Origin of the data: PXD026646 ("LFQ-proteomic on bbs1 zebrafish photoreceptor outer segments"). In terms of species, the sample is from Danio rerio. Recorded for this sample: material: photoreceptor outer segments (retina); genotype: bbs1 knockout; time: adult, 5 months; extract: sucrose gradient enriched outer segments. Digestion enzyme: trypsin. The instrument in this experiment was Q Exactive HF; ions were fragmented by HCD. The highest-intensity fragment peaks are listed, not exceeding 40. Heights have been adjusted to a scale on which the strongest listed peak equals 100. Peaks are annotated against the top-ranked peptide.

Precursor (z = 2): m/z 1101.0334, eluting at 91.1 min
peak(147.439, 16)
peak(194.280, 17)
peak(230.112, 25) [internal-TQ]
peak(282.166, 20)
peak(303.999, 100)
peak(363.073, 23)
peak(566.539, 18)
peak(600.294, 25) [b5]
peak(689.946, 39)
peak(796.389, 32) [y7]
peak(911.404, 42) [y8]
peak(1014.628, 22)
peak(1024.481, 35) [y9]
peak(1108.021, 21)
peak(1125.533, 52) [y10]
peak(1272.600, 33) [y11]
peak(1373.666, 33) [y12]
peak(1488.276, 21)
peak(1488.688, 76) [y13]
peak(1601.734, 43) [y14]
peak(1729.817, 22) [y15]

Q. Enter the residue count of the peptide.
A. A total of 19 residues.

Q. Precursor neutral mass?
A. The calculation (m/z − 1.00728) × 2 returns 2200.052 Da.

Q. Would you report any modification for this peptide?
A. Negative.

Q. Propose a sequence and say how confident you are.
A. LTQEQLDTFTLDMNAAYAR, 0.99